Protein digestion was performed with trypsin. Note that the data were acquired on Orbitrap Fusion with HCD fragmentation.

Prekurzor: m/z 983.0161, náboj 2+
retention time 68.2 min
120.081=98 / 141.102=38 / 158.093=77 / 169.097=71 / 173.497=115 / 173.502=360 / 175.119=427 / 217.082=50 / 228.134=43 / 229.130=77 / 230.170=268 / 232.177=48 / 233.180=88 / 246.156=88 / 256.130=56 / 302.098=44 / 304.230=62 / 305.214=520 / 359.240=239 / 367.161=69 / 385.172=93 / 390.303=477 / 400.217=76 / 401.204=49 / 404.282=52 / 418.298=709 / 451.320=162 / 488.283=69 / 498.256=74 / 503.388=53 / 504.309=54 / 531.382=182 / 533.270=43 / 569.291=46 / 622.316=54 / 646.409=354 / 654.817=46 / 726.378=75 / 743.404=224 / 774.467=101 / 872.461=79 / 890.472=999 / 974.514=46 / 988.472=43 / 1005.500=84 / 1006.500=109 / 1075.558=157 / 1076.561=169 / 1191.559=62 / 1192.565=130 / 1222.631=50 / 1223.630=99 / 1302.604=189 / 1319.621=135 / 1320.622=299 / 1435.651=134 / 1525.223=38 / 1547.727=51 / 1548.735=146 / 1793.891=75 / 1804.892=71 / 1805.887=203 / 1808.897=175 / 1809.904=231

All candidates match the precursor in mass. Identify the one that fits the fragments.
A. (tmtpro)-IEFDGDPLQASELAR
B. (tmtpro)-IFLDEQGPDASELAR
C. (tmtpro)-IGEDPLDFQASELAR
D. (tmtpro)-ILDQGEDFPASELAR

(tmtpro)-ILDQGEDFPASELAR, labeled D. Compare the matched b and y ions: 6 for A, 6 for B, 6 for C and 16 for D.

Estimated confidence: 99%
Fragment matches: [(120.081, "imm. F"), (141.102, "internal PA-CO"), (158.093, "y1-NH3"), (169.097, "internal PA"), (175.119, "y1"), (217.082, "internal SE"), (229.130, "y2-NH3"), (246.156, "y2"), (256.130, "internal PAS"), (302.098, "internal GED"), (305.214, "whole tag"), (359.240, "y3"), (385.172, "internal PASE"), (390.303, "a1"), (401.204, "internal ASEL"), (418.298, "b1"), (488.283, "y4"), (498.256, "internal PASEL"), (503.388, "a2"), (531.382, "b2"), (569.291, "internal PASELA"), (646.409, "b3"), (726.378, "y7-NH3"), (743.404, "y7"), (774.467, "b4"), (872.461, "y8-H2O"), (890.472, "y8"), (988.472, "y9-NH3"), (1005.500, "y9"), (1075.558, "b7"), (1076.561, "b7+i"), (1191.559, "y11"), (1222.631, "b8"), (1302.604, "y12-NH3"), (1319.621, "y12"), (1547.727, "y14")]